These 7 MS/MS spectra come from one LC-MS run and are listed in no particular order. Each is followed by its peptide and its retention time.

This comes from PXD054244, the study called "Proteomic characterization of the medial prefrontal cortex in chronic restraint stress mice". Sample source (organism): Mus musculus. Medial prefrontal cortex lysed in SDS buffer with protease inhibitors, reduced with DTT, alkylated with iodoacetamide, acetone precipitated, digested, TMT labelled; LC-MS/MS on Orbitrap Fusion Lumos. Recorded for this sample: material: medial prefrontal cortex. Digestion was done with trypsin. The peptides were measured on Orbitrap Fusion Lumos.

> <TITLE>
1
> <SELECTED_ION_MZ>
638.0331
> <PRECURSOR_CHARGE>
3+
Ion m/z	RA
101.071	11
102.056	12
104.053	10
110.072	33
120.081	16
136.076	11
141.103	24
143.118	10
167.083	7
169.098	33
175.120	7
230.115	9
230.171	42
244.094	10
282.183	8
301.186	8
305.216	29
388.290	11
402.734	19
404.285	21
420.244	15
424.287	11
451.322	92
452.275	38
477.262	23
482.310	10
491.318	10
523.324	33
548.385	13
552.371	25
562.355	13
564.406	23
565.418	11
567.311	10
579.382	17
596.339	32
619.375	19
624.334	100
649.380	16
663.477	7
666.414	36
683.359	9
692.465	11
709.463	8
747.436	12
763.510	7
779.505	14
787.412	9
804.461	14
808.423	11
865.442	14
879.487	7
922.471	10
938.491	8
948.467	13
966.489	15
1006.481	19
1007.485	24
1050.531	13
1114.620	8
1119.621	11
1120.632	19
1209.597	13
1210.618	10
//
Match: [+304.2071]-VSQQGMDVALQK[+304.2071]
Probability correct: 99%
Assignments:
* 451.322 = y1
* 579.382 = y2
* 692.465 = y3
* 763.510 = y4
* 404.285 = b1
* 491.318 = b2
* 619.375 = b3
* 747.436 = b4
* 804.461 = b5
* 1050.531 = b7
* 562.355 = y2-NH3
* 101.071 = Imm-Q
* 104.053 = Imm-M
* 305.216 = cleaved tag
Another precursor seems to contribute: [+304.2071]-DGFPSGTPALNTK[+304.2071] (3+), giving b2 477.262, y2 552.371, b3 624.334, y3 666.414, y4 779.505, b5 808.423, b6 865.442, b7 966.489
Recorded at 36.6 min

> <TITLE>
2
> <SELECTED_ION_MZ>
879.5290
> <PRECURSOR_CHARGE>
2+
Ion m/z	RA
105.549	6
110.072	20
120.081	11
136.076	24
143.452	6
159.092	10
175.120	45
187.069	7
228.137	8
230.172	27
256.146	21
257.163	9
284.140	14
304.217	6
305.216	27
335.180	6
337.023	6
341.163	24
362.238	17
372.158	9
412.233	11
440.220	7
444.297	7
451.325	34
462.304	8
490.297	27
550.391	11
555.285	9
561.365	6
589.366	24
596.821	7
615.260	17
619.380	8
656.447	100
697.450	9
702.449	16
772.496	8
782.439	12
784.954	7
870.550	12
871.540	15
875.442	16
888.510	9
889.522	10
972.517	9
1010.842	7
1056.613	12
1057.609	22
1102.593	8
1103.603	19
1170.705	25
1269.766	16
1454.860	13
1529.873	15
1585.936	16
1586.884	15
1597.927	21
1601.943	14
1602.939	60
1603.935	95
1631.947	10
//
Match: [+304.2071]-GQVLGEVDLVGIVR
Probability correct: 99%
Assignments:
* 175.120 = y1
* 444.297 = y4
* 656.447 = y6
* 870.550 = y8
* 1056.613 = y10
* 362.238 = b1
* 490.297 = b2
* 589.366 = b3
* 702.449 = b4
* 888.510 = b6
* 1102.593 = b8
* 257.163 = y2-NH3
* 462.304 = a2
* 561.365 = a3
* 305.216 = cleaved tag
Recorded at 50.6 min

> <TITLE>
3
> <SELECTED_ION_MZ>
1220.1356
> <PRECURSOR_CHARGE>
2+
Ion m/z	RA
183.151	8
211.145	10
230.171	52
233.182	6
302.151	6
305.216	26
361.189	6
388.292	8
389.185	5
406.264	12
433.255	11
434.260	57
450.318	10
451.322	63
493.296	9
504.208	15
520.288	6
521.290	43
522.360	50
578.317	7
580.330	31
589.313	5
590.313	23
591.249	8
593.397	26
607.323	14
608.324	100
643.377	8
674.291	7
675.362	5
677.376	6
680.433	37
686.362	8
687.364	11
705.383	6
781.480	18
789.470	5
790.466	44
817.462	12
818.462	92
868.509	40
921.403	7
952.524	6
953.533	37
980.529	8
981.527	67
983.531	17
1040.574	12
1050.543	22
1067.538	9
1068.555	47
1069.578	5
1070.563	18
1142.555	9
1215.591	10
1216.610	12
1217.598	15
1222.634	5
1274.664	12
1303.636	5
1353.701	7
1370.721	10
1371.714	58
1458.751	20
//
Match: [+304.2071]-ESSPLYSPGFSDSTSAAK[+304.2071]
Probability correct: 99%
Assignments:
* 451.322 = y1
* 522.360 = y2
* 593.397 = y3
* 680.433 = y4
* 781.480 = y5
* 868.509 = y6
* 983.531 = y7
* 1070.563 = y8
* 1274.664 = y10
* 1371.714 = y11
* 686.362 = y11++
* 1458.751 = y12
* 434.260 = b1
* 521.290 = b2
* 608.324 = b3
* 705.383 = b4
* 818.462 = b5
* 981.527 = b6
* 1068.555 = b7
* 1222.634 = b9
* 1353.701 = y11-H2O
* 590.313 = b3-H2O
* 687.364 = b4-H2O
* 1050.543 = b7-H2O
* 406.264 = a1
* 493.296 = a2
* 580.330 = a3
* 790.466 = a5
* 953.533 = a6
* 183.151 = internal PL-CO
* 211.145 = internal PL
* 302.151 = internal PGF
* 389.185 = internal SPGF
* 504.208 = internal PGFSD
* 305.216 = cleaved tag
Recorded at 37.4 min

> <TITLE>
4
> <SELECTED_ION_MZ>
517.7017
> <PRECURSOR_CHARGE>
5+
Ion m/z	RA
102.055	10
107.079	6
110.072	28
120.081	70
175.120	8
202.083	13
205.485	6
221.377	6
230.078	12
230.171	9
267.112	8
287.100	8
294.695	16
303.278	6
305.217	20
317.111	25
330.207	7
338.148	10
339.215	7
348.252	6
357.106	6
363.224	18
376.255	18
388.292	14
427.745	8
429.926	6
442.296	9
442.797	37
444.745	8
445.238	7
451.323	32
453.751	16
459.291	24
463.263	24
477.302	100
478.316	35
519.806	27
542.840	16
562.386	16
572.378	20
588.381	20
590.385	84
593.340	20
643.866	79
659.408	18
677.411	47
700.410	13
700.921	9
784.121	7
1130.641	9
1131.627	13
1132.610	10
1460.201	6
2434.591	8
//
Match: [+304.2071]-FK[+304.2071]AESDLFLAEHHK[+304.2071]
Probability correct: 99%
Assignments:
* 451.323 = y1
* 588.381 = y2
* 294.695 = y2++
* 363.224 = y3++
* 427.745 = y4++
* 463.263 = y5++
* 519.806 = y6++
* 593.340 = y7++
* 442.797 = b2++
* 478.316 = b3++
* 542.840 = b4++
* 643.866 = b6++
* 700.410 = b7++
* 267.112 = internal EH
* 338.148 = internal AEH
* 102.055 = Imm-E
* 110.072 = Imm-H
* 120.081 = Imm-F
* 305.217 = cleaved tag
Recorded at 36.8 min

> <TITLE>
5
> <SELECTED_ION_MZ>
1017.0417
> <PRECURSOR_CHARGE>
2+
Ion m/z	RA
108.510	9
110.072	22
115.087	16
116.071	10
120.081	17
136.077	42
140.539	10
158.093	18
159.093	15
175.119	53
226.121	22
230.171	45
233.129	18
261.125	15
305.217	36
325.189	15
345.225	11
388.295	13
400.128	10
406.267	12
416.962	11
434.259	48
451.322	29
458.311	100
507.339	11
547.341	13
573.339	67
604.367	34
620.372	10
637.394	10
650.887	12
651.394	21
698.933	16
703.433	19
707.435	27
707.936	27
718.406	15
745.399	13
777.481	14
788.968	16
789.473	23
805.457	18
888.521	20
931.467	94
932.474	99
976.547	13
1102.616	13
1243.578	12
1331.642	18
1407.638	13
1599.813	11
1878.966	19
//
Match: [+304.2071]-ELGVGQVDWGDDLGLR
Probability correct: 99%
Assignments:
* 175.119 = y1
* 345.225 = y3
* 458.311 = y4
* 573.339 = y5
* 745.399 = y7
* 931.467 = y8
* 1599.813 = y15
* 434.259 = b1
* 547.341 = b2
* 604.367 = b3
* 703.433 = b4
* 888.521 = b6
* 1102.616 = b8
* 158.093 = y1-NH3
* 406.267 = a1
* 159.093 = Imm-W
* 305.217 = cleaved tag
* 932.474 = y8 iso1
Recorded at 52.1 min

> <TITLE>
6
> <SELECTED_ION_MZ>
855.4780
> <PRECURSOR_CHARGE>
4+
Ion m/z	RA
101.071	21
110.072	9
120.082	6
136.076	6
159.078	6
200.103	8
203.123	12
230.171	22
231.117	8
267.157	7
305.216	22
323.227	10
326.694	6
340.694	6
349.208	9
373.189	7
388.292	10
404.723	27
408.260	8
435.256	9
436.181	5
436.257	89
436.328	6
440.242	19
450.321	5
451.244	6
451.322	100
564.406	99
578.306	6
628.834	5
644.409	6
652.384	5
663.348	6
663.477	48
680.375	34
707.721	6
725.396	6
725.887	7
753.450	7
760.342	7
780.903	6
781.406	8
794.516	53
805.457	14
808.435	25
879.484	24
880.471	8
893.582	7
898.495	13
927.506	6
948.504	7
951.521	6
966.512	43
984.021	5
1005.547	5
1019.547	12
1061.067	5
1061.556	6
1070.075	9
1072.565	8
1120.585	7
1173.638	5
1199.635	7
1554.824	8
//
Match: [+304.2071]-MPFQASPGGK[+304.2071]GEGGGATTSAQVMVIK[+304.2071]
Probability correct: 99%
Assignments:
* 451.322 = y1
* 564.406 = y2
* 663.477 = y3
* 794.516 = y4
* 893.582 = y5
* 436.257 = b1
* 680.375 = b3
* 808.435 = b4
* 879.484 = b5
* 966.512 = b6
* 1120.585 = b8
* 805.457 = b10++
* 898.495 = b12++
* 984.021 = b15++
* 1019.547 = b16++
* 1070.075 = b17++
* 1199.635 = b20++
* 948.504 = b6-H2O
* 1061.067 = b17-H2O++
* 1061.556 = b17-NH3++
* 408.260 = a1
* 652.384 = a3
* 159.078 = internal AS
* 200.103 = internal QA
* 203.123 = internal VM-CO
* 231.117 = internal VM
* 373.189 = internal PFQ
* 644.409 = internal PGGK[+304.2071]
* 101.071 = Imm-Q
* 120.082 = Imm-F
* 305.216 = cleaved tag
Recorded at 41.0 min

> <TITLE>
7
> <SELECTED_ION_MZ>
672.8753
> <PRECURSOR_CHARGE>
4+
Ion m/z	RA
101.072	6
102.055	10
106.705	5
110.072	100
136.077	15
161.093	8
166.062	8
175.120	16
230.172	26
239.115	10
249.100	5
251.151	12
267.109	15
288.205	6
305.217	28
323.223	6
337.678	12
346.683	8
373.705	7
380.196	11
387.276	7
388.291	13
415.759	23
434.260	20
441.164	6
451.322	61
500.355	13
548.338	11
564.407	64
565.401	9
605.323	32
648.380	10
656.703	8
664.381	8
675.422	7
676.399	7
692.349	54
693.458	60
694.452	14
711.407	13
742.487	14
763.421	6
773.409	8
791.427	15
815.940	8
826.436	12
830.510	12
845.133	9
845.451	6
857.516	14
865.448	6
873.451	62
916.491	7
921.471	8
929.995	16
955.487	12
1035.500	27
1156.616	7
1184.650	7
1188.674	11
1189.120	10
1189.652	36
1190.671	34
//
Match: [+304.2071]-EGNSVEDYK[+304.2071]DLHELK[+304.2071]
Probability correct: 99%
Assignments:
* 451.322 = y1
* 564.407 = y2
* 693.458 = y3
* 830.510 = y4
* 415.759 = y4++
* 434.260 = b1
* 605.323 = b3
* 791.427 = b5
* 1035.500 = b7
* 815.940 = b9++
* 873.451 = b10++
* 929.995 = b11++
* 773.409 = b5-H2O
* 921.471 = b11-NH3++
* 239.115 = internal HE-CO
* 249.100 = internal HE-H2O
* 251.151 = internal LH
* 267.109 = internal HE
* 380.196 = internal LHE
* 548.338 = internal K[+304.2071]D
* 711.407 = internal DYK[+304.2071]
* 826.436 = internal DYK[+304.2071]D
* 102.055 = Imm-E
* 110.072 = Imm-H
* 136.077 = Imm-Y
* 305.217 = cleaved tag
Recorded at 33.5 min